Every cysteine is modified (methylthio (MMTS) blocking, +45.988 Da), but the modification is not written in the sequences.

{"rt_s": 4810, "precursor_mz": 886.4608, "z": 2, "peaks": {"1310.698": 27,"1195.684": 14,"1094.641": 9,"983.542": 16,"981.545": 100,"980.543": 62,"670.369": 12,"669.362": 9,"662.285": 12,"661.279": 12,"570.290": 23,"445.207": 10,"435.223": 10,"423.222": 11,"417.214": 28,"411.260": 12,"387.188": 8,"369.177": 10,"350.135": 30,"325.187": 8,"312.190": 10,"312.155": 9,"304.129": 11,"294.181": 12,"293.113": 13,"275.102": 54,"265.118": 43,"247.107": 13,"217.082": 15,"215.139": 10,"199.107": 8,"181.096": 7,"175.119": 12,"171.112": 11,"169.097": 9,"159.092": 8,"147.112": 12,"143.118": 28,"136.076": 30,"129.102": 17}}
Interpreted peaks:
y1-18 129.102
immonium Y 136.076
internal GI-28 143.118
y1 147.112
internal GI 171.112
internal PT-18 181.096
internal PT 199.107
internal TI 215.139
internal DT 217.082
a2 265.118
b2-18 275.102
b2 293.113
internal TIP-18 294.181
internal TIP 312.190
b3 350.135
internal GIDT 387.188
internal PTLV 411.260
y3 423.222
b4-18 445.207
y4 570.290
b6-18 661.279
y5 669.362
y8 980.543
Plausible peptides:
* EYGIDTIPTLVFFEK	very high
Mods: none
Elemental formula: C85H126N16O25
Theoretical neutral mass: 1770.9080 Da
Precursor mass error: -0.5 ppm
Backbone bonds with an ion: 7 of 14
Species: Diaphorina citri
Observed mass: 1770.907 Da

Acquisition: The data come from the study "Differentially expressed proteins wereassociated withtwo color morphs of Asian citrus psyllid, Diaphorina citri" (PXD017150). The specimen is from Diaphorina citri. The protease used was trypsin. The mass spectrometer was Q Exactive.